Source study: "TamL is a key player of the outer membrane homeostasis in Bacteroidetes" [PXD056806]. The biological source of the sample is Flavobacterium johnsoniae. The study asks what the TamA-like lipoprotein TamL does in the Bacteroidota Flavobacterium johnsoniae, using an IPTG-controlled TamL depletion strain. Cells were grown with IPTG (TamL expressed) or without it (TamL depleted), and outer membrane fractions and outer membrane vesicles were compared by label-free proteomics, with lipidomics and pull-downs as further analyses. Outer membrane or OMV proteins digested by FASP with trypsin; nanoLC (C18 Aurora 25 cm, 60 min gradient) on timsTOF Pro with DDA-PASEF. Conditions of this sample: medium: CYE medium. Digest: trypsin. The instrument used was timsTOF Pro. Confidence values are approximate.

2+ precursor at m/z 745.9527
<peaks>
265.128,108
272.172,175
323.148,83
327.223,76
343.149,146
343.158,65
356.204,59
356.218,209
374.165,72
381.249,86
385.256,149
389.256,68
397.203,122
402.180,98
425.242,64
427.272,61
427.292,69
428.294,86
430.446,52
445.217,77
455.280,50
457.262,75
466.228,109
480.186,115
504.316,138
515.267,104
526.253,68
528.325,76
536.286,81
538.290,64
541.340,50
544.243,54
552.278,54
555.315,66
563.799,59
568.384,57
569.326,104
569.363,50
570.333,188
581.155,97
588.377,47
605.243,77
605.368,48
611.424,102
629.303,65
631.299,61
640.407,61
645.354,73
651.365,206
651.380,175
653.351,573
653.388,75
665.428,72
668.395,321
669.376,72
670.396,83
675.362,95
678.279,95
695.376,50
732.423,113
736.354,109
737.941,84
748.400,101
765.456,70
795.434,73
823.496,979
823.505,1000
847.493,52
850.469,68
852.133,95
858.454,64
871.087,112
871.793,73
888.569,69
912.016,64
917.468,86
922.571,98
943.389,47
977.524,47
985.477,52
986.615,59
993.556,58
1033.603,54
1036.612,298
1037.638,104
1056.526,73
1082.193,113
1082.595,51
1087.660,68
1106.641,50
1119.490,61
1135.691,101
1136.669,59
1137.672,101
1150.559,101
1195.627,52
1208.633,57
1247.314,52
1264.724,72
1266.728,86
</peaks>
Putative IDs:
1) LIEVNVPDLLLPR, probability 99%
PTMs: none
Mass error: +2.7 ppm
Matched intensity: 29%
Bond coverage: 10 of 12
Species: Flavobacterium johnsoniae
Neutral mass: 1489.891 Da
Ions assigned: 272.172 is y2, 343.158 is EVN internal, 356.218 is b3, 385.256 is y3, 425.242 is VPDL internal, 427.292 is a4, 455.280 is b4, 569.326 is b5, 611.424 is y5, 651.365 is b6-NH3, 668.395 is b6, 765.456 is b7, 823.505 is y7, 922.571 is y8, 993.556 is b9, 1036.612 is y9, 1106.641 is b10, 1135.691 is y10, 1264.724 is y11